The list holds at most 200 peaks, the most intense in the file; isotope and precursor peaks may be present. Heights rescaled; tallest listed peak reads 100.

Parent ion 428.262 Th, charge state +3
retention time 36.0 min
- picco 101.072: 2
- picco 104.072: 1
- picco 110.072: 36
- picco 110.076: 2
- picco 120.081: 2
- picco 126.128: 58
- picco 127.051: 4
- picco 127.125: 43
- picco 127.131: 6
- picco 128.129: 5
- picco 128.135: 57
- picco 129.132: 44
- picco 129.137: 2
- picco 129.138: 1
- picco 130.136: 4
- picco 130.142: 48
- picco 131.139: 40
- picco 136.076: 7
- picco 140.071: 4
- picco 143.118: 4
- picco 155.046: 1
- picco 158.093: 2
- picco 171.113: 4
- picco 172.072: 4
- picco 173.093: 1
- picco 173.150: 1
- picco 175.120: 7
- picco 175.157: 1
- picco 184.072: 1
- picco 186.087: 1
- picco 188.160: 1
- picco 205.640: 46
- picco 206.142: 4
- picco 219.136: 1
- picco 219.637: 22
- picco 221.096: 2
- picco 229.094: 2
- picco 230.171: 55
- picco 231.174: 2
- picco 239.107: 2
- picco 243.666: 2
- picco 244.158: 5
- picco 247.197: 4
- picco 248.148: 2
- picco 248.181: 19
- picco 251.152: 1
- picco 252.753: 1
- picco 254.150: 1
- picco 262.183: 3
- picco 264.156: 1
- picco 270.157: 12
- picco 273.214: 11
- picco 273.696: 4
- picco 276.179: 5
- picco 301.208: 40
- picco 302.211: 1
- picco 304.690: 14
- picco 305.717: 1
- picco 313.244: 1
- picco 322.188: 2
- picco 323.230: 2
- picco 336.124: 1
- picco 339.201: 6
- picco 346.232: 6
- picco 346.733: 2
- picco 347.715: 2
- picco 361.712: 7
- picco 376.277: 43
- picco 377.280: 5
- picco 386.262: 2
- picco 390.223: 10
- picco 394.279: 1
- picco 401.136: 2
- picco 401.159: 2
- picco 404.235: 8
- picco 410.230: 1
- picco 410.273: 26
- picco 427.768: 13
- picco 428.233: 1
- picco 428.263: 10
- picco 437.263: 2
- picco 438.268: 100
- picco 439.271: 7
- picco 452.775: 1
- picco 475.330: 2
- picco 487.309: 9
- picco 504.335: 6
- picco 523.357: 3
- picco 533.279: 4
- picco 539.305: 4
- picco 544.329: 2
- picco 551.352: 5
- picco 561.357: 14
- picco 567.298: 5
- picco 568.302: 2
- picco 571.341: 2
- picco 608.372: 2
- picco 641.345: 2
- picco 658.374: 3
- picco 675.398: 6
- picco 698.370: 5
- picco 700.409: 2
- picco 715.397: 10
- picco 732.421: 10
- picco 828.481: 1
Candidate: [TMT6plex]-AHLGNGQK[TMT6plex] (prob. 99%)
PTMs: a TMT 6/10/11-plex tag on the N-terminus and a TMT 6/10/11-plex tag on K8; Calculated mass: 1281.7559 Da; Cleavages seen: 7 of 7; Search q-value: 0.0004; Taxon: Mus musculus; Measured neutral mass: 1281.764 Da; Residues whose order the peaks leave open: none
Marked peaks: 438.268 b2, 126.128 tag reporter, 128.135 tag reporter, 230.171 whole tag, 130.142 tag reporter, 129.132 tag reporter, 376.277 y1, 127.125 tag reporter, 131.139 tag reporter, 301.208 b1, 110.072 immonium H, 410.273 a2, 219.637 b2(2+), 304.690 b4(2+), 561.357 y3, 273.214 a1, 390.223 b6(2+), 732.421 y5, 428.263 p(3+), 715.397 y5-NH3, 487.309 y2-NH3, 439.271 b2+i, 361.712 b5(2+), 504.335 y2, 127.131 tag reporter, 675.398 y4, 244.158 y2-NH3(2+), 551.352 b3, 276.179 b3(2+), 377.280 y1+i, 128.129 tag reporter, 171.113 int LG, 172.072 int GN, 130.136 tag reporter, 143.118 int LG-CO, 658.374 y4-NH3, 523.357 a3, 608.372 b4, 231.174 whole tag+i, 158.093 int GQ-CO, 129.137 tag reporter, 544.329 y3-NH3, 101.072 immonium Q, 229.094 int GNG, 302.211 b1+i, 129.138 tag reporter, 828.481 y6-NH3, 251.152 int HL, 186.087 int GQ

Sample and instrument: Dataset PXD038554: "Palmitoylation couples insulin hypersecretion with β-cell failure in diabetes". Sampled organism(s): Mus musculus. Sample conditions: material: pancreatic islets; extract: acyl-RAC palmitoylated protein enrichment. Peptides were generated by digestion with trypsin. The data come from Q Exactive HF.